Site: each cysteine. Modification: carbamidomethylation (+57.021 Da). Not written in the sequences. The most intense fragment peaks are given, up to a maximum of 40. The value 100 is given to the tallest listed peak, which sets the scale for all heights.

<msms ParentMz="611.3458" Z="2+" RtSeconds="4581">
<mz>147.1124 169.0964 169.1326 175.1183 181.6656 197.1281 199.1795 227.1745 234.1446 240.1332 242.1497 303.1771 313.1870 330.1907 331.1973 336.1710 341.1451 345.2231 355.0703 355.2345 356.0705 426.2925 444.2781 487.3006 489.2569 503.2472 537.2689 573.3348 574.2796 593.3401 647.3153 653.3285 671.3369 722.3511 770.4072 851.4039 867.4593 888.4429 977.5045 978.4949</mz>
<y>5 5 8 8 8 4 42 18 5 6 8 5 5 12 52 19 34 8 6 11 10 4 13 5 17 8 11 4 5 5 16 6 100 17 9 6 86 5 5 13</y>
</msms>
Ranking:
  LLQPVPAGDPSK | confident
Intensity explained: 77% | Backbone bonds with an ion: 9 of 11 | From protein: Conserved protein (Rv2749, O33291) | Position in protein: 88-99 | Organism: Mycobacterium tuberculosis | Precursor neutral mass: 1220.677 Da | Residues the ladder does not order: G8-D9
What each peak is:
147.1124 y1 +K
234.1446 y2 +S
331.1973 y3 +P
503.2472 y5 +GD
574.2796 y6 +A
671.3369 y7 +P
336.1710 y7^2
770.4072 y8 +V
867.4593 y9 +P
227.1745 b2 +LL
355.2345 b3 +Q
313.1870 y3-H2O
653.3285 y7-H2O
977.5045 y10-H2O
978.4949 y10-NH3
489.2569 y10-H2O^2
199.1795 a2
169.0964 internal-PA
169.1326 internal-PV-CO
197.1281 internal-PV
242.1497 internal-LQ
341.1451 internal-PAGD
537.2689 internal-PVPAGD

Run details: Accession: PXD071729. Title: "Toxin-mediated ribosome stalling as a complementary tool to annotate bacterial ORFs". Origin (species): Mycobacterium tuberculosis H37Rv. Protease for the digest: trypsin. MS instrument: Orbitrap Eclipse.